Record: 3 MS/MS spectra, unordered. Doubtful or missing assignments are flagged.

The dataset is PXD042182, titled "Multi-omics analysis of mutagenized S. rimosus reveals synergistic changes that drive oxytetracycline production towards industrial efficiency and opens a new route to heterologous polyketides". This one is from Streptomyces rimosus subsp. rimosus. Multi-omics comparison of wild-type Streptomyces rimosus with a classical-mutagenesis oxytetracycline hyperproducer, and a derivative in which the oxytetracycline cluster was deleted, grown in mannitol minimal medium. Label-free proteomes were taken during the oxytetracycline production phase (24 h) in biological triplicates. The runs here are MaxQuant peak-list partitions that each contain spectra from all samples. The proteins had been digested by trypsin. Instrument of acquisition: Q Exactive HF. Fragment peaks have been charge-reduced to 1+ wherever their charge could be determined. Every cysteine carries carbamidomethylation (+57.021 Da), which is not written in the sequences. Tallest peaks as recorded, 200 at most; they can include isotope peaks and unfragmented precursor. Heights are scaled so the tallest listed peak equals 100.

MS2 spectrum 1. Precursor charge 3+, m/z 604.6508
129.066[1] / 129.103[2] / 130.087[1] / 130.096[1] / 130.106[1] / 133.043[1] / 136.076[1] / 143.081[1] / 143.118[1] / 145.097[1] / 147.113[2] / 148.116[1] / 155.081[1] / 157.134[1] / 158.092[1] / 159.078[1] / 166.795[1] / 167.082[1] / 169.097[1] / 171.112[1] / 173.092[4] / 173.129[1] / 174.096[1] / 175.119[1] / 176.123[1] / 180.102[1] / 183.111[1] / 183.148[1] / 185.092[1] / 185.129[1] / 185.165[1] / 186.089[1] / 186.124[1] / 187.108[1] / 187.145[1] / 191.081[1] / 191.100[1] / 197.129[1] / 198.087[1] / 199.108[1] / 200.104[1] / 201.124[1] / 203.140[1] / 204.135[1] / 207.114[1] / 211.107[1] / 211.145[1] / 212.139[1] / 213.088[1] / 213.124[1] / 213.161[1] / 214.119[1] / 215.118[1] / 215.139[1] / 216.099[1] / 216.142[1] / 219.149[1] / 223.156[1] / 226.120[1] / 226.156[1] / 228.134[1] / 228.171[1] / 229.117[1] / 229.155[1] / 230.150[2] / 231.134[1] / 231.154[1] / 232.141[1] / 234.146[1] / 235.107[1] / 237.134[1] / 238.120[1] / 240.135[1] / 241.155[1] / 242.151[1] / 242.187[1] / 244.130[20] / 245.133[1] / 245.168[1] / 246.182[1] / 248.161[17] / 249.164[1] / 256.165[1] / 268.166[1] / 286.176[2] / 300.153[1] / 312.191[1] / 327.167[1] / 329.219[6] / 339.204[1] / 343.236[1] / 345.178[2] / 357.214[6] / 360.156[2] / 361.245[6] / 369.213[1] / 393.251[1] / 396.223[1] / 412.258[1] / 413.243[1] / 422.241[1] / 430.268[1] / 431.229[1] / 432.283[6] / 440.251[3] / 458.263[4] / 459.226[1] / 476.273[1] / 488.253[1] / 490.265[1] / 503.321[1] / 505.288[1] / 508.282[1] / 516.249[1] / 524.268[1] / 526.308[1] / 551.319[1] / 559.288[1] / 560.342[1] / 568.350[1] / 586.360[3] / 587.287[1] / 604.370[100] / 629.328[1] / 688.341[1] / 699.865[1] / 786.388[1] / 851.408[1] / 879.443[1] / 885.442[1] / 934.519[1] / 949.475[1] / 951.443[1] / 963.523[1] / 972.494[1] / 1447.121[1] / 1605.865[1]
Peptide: VSGAVAAGNLSVNSHSSVR
How sure: 40%
Peak labels:
244.130  b3
245.133  b3 iso1
175.119  y1
431.229  y4-NH3
396.223  b5-H2O
226.120  b3-H2O
228.134  internal GAV
158.092  y1-NH3
972.494  y9
169.097  b2-H2O
786.388  y7
187.108  b2
176.123  y1 iso1
216.099  internal SGA
200.104  internal AAG
699.865  y14²⁺
198.087  internal SGA-H2O
242.151  internal AVA
885.442  y8

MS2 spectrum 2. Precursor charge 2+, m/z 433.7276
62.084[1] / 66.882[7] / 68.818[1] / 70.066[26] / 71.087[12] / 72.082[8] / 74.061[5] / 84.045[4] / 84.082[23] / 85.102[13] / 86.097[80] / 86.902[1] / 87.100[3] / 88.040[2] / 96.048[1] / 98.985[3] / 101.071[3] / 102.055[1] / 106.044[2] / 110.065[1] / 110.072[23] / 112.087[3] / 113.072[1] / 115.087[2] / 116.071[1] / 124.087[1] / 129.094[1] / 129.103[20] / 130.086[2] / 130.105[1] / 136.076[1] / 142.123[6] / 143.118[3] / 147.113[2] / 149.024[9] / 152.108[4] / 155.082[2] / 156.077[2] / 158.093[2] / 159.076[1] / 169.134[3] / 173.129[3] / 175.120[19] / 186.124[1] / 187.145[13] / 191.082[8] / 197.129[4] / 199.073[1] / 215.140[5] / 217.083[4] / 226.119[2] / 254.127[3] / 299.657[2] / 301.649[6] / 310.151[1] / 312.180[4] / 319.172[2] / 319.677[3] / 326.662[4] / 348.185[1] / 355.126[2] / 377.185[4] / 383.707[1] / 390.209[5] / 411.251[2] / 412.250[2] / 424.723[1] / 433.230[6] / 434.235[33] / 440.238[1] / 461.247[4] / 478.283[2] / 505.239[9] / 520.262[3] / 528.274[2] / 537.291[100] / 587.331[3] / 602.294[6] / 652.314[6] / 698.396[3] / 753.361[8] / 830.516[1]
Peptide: LTDPQHR
How sure: 99%
Precursor mass error: +0.0 ppm
Intensity explained: 57%
Order not fixed by the main ion series: none
Peak labels:
537.291  y4
86.097  L/I immonium
70.066  P immonium
110.072  H immonium
175.120  y1
187.145  a2
753.361  y6
652.314  y5
215.140  b2
74.061  T immonium
312.180  y2
197.129  b2-H2O
377.185  y6²⁺
84.045  Q-NH3 immonium
326.662  y5²⁺
217.083  internal TD
112.087  R-NH3 immonium
101.071  Q immonium
87.100  L/I immonium iso1
520.262  y4-NH3
88.040  D immonium
158.093  y1-NH3
226.119  internal PQ
199.073  internal TD-H2O
424.723  precursor-H2O²⁺
440.238  y3

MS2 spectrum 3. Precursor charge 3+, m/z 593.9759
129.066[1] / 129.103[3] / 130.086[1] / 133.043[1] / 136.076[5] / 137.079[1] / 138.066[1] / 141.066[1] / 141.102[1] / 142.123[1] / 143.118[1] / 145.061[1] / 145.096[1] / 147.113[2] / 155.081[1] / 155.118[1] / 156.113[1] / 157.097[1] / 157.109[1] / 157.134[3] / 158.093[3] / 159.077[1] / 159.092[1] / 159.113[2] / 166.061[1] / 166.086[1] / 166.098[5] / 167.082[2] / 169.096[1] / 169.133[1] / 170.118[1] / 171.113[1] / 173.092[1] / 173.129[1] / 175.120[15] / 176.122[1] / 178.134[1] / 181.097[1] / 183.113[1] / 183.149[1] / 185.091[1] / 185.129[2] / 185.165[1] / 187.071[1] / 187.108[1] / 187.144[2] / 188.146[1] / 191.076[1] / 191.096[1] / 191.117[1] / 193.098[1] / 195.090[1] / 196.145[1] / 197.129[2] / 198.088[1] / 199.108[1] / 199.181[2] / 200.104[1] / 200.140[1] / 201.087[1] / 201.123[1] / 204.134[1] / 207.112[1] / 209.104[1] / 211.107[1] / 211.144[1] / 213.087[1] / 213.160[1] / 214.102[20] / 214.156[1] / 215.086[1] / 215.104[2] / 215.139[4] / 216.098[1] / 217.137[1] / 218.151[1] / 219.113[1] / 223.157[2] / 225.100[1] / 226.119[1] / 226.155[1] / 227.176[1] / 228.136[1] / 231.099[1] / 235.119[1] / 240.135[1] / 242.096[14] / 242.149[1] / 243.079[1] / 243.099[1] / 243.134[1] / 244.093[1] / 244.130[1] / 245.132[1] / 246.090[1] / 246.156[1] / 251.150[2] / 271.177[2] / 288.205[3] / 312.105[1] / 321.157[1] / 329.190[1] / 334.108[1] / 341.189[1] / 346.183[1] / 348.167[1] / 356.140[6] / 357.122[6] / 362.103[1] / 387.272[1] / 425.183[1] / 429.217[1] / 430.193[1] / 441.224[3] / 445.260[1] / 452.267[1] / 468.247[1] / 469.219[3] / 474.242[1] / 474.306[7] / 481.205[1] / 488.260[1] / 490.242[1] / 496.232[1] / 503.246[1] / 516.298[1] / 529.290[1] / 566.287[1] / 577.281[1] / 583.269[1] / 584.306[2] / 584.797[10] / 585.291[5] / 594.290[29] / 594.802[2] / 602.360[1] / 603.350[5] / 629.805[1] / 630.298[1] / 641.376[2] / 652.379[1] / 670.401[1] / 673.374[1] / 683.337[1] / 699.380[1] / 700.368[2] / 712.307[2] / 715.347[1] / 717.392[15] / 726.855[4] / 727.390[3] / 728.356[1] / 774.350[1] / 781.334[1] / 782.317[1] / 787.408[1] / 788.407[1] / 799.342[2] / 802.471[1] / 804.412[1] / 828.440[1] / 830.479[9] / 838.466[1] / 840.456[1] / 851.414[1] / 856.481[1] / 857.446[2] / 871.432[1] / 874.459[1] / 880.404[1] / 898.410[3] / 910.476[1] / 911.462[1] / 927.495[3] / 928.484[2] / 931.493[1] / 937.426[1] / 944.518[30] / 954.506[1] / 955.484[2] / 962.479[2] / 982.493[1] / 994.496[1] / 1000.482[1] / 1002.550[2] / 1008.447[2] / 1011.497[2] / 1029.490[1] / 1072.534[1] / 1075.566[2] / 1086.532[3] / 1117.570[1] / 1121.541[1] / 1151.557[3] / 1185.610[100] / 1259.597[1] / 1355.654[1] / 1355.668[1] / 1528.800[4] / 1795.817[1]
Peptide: LTIPPHLAYGDQGAGGGR
How sure: 90%
Precursor mass error: -0.3 ppm
Intensity explained: 10%
Order not fixed by the main ion series: L1-T2, G10-Q12, G13-A14
Peak labels:
175.120  y1
136.076  Y immonium
215.139  b2
726.855  y15²⁺
158.093  y1-NH3
187.144  a2
197.129  b2-H2O
1008.447  y11
641.376  b6-H2O
474.242  y6
346.183  y4
1355.654  y14
629.805  y13²⁺
937.426  y10
1121.541  y12
774.350  y9
176.122  y1 iso1
137.079  Y immonium iso1
157.109  y1-H2O
188.146  a2 iso1